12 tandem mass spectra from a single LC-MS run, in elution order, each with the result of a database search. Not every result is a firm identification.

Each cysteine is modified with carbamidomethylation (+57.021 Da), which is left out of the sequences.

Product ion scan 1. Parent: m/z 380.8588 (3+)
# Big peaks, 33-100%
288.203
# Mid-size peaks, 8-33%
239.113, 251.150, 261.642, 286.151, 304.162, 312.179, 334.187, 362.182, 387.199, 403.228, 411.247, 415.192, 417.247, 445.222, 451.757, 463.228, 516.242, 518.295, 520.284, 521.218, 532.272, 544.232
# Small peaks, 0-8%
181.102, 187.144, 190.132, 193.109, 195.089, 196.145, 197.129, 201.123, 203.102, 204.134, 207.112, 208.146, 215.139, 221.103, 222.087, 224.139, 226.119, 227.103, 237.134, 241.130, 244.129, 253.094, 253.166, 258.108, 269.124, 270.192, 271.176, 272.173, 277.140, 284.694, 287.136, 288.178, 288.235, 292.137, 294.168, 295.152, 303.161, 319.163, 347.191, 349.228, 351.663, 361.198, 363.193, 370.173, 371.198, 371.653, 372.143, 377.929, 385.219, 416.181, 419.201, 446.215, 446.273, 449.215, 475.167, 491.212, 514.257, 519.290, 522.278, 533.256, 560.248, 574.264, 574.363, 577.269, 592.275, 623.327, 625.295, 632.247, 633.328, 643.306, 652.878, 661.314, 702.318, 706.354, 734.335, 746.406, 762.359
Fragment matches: 288.203 -> y2 +IR, 403.228 -> y3 +D, 532.272 -> y4 +E, 661.314 -> y5 +E, 762.359 -> y6 +T, 270.192 -> y2-18, 271.176 -> y2-17, 385.219 -> y3-18, 514.257 -> y4-18, 643.306 -> y5-18, 224.139 -> b2-18, 361.198 -> b3-18, 362.182 -> b3-17, 181.102 -> b3-18^2+, 463.228 -> b4-17, 592.275 -> b5-17, 475.167 -> internal TEED
Peptide matches:
  QLHTEEDIR (confidence 90%)
Probable co-eluting peptide: THRLDTLER (3+, m/z 380.87): 239.113 -> b2, 304.162 -> y2, 417.247 -> y3, 518.295 -> y4, 623.327 -> b5, 746.406 -> y6

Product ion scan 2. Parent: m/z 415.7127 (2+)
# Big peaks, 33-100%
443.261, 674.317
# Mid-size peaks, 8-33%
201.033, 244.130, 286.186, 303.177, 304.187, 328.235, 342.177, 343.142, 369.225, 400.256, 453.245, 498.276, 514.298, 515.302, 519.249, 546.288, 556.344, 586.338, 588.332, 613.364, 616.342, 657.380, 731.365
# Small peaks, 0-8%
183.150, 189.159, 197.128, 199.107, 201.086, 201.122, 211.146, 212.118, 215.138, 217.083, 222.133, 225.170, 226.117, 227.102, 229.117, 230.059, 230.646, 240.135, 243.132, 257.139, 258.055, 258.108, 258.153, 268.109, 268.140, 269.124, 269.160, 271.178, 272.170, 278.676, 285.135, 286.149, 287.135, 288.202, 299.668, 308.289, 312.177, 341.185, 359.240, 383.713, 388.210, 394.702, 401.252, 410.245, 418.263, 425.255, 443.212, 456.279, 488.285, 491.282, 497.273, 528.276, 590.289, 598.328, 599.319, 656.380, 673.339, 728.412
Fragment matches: nothing assigned
Peptide matches: none found

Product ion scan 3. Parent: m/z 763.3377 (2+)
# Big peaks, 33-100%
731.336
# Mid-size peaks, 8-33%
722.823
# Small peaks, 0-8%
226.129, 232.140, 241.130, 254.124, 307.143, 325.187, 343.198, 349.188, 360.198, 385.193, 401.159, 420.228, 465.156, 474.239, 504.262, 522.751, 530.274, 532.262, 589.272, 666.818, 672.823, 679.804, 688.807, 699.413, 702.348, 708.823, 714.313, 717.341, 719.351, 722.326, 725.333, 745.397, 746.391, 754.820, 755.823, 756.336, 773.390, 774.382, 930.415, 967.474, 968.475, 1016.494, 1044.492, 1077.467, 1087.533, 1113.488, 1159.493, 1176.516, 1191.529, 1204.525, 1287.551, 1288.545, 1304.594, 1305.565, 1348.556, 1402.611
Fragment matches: nothing assigned
Peptide matches: unidentified
Some peaks fit a peptide that may have been co-isolated: GSIDNAGHALGGDGQR (2+, m/z 762.86): 360.198 -> y3, 589.272 -> y6, 702.348 -> y7, 773.390 -> y8, 967.474 -> y10

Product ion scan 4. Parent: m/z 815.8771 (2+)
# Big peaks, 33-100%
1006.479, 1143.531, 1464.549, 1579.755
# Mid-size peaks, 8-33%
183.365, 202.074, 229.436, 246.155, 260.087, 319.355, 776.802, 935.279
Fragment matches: 246.155 -> y2 +AR, 1006.479 -> y9, 1143.531 -> y10 +H
Peptide matches:
  QMLDHTSIESNEAR (confidence 60%)

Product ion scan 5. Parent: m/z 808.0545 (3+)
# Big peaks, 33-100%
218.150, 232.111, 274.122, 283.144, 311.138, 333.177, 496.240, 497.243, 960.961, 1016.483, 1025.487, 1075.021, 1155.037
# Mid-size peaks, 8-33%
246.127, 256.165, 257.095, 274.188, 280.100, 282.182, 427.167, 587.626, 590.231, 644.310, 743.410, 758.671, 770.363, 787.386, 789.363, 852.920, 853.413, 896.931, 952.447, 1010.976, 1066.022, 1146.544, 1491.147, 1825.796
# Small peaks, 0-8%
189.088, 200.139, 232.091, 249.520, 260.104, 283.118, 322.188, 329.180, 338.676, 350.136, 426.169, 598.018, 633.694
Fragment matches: 218.150 -> y2 +AK, 852.920 -> y15^2+, 960.961 -> y17^2+ +SE, 1025.487 -> y18^2+ +E, 1075.021 -> y19^2+ +V, 1155.037 -> y20^2+ +C, 770.363 -> y20^3+, 274.122 -> b2 +LC, 200.139 -> y2-18, 329.180 -> y3-17, 952.447 -> y17-17^2+, 1016.483 -> y18-18^2+, 1066.022 -> y19-18^2+, 246.127 -> a2, 232.111 -> internal CV-28, 260.104 -> internal CV
Peptide matches:
  LCVESEATTRSEAERDELQAK (confidence 90%)

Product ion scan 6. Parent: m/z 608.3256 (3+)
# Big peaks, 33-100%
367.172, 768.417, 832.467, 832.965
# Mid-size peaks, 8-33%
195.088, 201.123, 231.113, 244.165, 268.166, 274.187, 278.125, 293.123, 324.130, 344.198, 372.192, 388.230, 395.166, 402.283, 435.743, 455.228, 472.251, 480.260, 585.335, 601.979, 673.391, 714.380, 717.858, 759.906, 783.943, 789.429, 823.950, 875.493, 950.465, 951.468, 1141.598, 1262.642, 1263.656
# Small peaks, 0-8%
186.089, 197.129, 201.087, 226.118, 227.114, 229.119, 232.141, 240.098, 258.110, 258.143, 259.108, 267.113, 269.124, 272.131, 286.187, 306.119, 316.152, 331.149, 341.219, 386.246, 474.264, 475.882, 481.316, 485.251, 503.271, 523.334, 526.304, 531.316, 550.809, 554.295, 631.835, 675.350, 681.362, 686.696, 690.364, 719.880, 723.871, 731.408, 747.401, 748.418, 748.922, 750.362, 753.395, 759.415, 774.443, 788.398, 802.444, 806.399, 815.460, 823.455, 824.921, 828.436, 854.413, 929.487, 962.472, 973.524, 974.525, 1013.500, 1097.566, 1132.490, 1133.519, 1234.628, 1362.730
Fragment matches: nothing assigned
Peptide matches: none found
Some peaks fit a peptide that may have been co-isolated: RSLDIERPSYTNVNR (3+, m/z 607.32): 388.230 -> y3, 472.251 -> b4, 585.335 -> b5, 714.380 -> b6, 950.465 -> y8

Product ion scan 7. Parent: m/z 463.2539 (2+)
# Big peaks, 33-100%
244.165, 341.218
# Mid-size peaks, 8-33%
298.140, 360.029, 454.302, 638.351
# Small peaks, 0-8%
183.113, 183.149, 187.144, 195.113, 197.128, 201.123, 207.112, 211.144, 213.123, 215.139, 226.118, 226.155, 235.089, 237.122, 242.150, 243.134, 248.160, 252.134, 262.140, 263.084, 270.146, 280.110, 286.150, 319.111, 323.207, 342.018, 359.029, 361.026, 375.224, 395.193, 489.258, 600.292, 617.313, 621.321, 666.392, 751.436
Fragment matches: nothing assigned
Peptide matches: unknown

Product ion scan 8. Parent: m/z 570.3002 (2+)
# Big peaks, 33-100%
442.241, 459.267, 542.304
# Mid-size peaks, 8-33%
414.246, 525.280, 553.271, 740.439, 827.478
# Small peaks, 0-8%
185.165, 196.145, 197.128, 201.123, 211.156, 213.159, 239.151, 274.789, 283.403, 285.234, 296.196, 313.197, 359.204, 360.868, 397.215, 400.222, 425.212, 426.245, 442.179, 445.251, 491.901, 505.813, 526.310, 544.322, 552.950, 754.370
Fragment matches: nothing assigned
Peptide matches: none found

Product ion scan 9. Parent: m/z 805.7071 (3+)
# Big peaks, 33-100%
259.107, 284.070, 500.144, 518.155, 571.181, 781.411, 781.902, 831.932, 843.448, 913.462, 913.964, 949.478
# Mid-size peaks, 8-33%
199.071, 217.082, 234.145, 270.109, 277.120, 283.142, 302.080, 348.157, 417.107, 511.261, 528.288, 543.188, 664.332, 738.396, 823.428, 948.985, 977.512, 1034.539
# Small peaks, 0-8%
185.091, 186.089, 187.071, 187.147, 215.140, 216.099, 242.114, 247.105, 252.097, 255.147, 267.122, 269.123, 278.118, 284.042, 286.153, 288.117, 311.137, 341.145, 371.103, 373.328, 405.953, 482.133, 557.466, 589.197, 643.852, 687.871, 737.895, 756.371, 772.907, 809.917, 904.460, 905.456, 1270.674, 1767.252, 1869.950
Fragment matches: nothing assigned
Peptide matches: unassigned

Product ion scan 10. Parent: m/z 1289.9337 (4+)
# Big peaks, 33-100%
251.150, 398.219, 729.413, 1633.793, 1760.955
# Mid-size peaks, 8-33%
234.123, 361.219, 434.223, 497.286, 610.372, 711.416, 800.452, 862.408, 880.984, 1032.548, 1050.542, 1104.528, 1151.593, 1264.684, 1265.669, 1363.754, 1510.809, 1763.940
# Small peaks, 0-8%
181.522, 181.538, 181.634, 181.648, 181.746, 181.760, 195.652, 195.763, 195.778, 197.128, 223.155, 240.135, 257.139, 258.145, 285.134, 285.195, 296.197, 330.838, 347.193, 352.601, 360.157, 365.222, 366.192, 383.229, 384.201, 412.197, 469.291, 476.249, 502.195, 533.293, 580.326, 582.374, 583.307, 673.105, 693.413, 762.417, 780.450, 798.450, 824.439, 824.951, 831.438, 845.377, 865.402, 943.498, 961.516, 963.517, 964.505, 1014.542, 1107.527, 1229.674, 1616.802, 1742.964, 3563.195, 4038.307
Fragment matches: nothing assigned
Peptide matches: unassigned

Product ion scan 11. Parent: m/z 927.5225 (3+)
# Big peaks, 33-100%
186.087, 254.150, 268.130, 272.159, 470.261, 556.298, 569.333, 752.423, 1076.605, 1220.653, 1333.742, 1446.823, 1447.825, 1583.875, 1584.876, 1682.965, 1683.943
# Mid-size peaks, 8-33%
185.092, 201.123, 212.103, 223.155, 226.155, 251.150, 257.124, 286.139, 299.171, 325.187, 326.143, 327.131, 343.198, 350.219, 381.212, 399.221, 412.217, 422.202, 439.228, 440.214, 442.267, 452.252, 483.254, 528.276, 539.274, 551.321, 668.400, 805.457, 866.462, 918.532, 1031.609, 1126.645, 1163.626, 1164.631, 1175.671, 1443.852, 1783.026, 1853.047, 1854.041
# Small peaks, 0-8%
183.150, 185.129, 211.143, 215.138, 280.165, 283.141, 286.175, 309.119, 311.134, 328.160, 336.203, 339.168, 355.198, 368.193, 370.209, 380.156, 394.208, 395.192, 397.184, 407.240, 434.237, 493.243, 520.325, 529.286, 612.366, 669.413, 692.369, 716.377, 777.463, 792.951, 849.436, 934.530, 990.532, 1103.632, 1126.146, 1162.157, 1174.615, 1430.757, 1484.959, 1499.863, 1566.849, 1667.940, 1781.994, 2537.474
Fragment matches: nothing assigned
Peptide matches: no confident match

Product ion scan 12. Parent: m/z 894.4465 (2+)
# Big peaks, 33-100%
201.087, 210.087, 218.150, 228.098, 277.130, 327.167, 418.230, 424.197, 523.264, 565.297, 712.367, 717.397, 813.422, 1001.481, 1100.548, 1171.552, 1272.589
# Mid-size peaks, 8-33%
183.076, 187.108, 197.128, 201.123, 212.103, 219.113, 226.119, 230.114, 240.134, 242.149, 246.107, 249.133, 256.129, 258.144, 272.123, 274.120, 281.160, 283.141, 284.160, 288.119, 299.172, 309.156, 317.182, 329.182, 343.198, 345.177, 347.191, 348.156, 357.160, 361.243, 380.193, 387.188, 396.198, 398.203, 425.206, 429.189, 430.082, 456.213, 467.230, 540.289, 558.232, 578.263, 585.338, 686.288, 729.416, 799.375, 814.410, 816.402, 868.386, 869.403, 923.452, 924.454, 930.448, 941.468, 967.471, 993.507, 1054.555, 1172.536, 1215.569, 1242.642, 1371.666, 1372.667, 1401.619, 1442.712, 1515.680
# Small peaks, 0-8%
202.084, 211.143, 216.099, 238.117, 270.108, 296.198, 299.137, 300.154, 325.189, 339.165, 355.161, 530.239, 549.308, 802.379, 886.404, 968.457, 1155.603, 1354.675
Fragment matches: nothing assigned
Peptide matches: no peptide assigned

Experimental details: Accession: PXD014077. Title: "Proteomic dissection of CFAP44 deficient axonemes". Origin (species): Leishmania mexicana MHOM/GT/2001/U1103. Sample conditions: strain: MHOM/GT/2001/U1103 Cas9 T7; material: flagellar skeletons (axonemes) of promastigotes; genotype: parental (Cas9 T7); extract: detergent- and salt-insoluble flagellar skeleton fraction. enzyme=trypsin. Peptides were fragmented with HCD and the spectra were recorded on Q Exactive.